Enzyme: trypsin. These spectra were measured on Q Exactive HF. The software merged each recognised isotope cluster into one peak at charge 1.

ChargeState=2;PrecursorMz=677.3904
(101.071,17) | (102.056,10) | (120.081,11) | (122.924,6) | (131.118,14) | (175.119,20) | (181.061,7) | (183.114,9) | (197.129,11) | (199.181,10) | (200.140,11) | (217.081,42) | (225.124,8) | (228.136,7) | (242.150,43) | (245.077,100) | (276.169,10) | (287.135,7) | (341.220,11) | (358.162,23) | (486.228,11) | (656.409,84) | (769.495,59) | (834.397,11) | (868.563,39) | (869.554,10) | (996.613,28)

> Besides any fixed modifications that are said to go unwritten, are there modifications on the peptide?
No modification to report.

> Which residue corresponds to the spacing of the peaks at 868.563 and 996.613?
Measured gap 128.050 versus residue mass 128.059: a match to glutamine (Q).

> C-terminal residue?
R = arginine.

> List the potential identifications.
1. DELQVLPVTLAR	0.99

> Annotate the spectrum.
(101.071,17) immonium Q | (102.056,10) immonium E | (120.081,11) none | (122.924,6) none | (131.118,14) none | (175.119,20) y(1) | (181.061,7) none | (183.114,9) none | (197.129,11) int. PV | (199.181,10) none | (200.140,11) int. QV-CO | (217.081,42) a(2) | (225.124,8) none | (228.136,7) int. QV | (242.150,43) int. LQ | (245.077,100) b(2) | (276.169,10) none | (287.135,7) none | (341.220,11) int. LQV | (358.162,23) b(3) | (486.228,11) none | (656.409,84) y(6) | (769.495,59) y(7) | (834.397,11) none | (868.563,39) y(8) | (869.554,10) none | (996.613,28) y(9)

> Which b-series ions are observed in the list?
b2 and b3.

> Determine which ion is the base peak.
For m/z 245.077, the assignment is b(2): the first 2 residues (DE), charge 1+.

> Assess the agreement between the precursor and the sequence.
The m/z calculates to 677.3905, so the error is -0.1 ppm.

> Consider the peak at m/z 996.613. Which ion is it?
The signal at m/z 996.613 corresponds to y(9), namely the last 9 residues (QVLPVTLAR), charge 1+.